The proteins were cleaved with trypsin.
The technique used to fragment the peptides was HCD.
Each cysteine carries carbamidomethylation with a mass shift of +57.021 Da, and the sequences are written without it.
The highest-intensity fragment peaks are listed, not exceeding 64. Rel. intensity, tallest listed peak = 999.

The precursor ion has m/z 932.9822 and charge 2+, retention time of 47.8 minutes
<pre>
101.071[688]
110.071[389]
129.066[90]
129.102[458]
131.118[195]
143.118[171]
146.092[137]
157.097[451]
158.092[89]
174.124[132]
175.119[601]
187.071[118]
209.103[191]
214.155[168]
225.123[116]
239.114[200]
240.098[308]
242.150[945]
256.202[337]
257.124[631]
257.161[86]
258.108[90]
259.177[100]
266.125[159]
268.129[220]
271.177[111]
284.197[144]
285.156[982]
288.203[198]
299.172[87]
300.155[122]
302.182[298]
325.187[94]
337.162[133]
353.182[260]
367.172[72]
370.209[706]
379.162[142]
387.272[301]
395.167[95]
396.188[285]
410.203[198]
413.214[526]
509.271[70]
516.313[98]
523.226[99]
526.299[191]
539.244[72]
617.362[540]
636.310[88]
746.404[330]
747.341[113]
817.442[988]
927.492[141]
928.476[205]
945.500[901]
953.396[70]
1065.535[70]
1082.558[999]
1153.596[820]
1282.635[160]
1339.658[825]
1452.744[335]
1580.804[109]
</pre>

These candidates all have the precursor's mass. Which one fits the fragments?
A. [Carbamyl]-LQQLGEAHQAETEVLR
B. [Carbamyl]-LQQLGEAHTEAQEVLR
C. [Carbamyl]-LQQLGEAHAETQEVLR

A fits best.

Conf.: firm, 99%
Matched peaks: y9 1082.558 | y7 817.442 | b2 285.156 | int QL 242.150 | y8 945.500 | y12 1339.658 | y10 1153.596 | int QQL 370.209 | Imm-Q 101.071 | int QQ 257.124 | y1 175.119 | y5 617.362 | b3 413.214 | a1 129.102 | b1 157.097 | Imm-H 110.071 | y13 1452.744 | y6 746.404 | int GEA-H2O 240.098 | y3 387.272 | b3-NH3 396.188 | b2-NH3 268.129 | y8-NH3 928.476 | y2 288.203 | int AH 209.103 | b4 526.299 | int QL-CO 214.155 | y11 1282.635 | int HQ 266.125 | y8-H2O 927.492 | int AHQ 337.162 | int LGE 300.155 | int GE 187.071 | y2-NH3 271.177 | y14 1580.804 | y4 516.313 | int GEAH 395.167 | int GEA 258.108 | y1-NH3 158.092 | int QLG 299.172 | a2 257.161 | b4-NH3 509.271 | y9-NH3 1065.535